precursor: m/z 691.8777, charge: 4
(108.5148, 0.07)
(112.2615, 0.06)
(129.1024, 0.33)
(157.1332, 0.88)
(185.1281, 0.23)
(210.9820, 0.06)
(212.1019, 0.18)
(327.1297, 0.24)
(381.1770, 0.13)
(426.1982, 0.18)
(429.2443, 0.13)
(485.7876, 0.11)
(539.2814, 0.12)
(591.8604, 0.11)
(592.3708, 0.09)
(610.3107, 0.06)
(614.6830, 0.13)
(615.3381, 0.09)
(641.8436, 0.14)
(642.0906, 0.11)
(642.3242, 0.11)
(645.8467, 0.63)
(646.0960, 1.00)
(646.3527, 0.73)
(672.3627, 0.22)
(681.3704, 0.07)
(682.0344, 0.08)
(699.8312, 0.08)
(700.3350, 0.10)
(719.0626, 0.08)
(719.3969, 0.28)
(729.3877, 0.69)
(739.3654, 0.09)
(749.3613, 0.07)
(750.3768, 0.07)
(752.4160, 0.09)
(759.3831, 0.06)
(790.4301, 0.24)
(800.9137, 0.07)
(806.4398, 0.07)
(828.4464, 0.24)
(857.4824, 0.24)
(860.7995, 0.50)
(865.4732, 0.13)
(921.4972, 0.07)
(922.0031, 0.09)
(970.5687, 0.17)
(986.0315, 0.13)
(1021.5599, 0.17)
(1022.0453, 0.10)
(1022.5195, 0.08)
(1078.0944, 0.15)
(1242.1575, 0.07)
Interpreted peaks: y6 = 672.3627 | y7 +G = 729.3877 | y8 +K = 857.4824 | y8(2+) = 429.2443 | y9 +L = 970.5687 | y9(2+) = 485.7876 | y11(2+) +VI = 591.8604 | y14(2+) +EC(+71.04)D = 800.9137 | y16(2+) +LK = 921.4972 | y16(3+) = 614.6830 | y17(2+) +E = 986.0315 | y18(2+) +A = 1021.5599 | y18(3+) = 681.3704 | y19(2+) +L = 1078.0944 | y19(3+) = 719.0626 | y21(3+) +DV = 790.4301 | y22(2+) +N = 1242.1575 | y22(3+) = 828.4464 | y23(3+) +P = 860.7995 | y23(4+) = 645.8467 | b2 +AI = 185.1281 | b6 = 610.3107 | a2 = 157.1332 | int(PN) = 212.1019 | int(PND) = 327.1297 | int(PNDV) = 426.1982 | int(PNDVL) = 539.2814 | y23(4+) 13C = 646.0960 | y23(4+) 13C2 = 646.3527 | y16(2+) 13C = 922.0031
Proposed sequence: AIPNDVLAELKEC(+71.04)DVILKGPTTTPR
Probability correct: 70%
Also possible: -

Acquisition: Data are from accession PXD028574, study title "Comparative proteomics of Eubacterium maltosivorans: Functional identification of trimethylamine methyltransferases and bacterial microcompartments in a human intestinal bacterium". The sample under study is from Eubacterium maltosivorans. Proteolysis: trypsin. Mass spectrometer: Orbitrap Exploris 480. Fragmentation method: HCD.